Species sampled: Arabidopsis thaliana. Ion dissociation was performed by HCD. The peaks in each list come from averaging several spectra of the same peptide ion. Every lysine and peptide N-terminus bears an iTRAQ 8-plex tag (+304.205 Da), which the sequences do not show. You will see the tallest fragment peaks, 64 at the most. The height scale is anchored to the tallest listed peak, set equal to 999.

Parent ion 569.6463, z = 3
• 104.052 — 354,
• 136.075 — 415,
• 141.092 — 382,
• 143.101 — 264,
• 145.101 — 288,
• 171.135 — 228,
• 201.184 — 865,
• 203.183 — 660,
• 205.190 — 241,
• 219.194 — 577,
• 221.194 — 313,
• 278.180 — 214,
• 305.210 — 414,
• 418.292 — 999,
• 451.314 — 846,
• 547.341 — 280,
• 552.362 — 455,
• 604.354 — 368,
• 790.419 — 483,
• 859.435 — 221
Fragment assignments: 451.314 y1; 552.362 y2; 418.292 b1; 547.341 b2; 604.354 b3; 790.419 b5; 859.435 b6-H2O; 104.052 immonium M; 305.210 intact tag
Rank 1: IEGADSFMTK (99%)
Elemental formula: C61[13C]14H123N17[15N]2O23S
Calculated monoisotopic mass: 1705.9170 Da
Share of listed intensity explained: 50%
Cleavages seen: 6 of 9
Residues the ladder does not order: A4-D5, S6-M8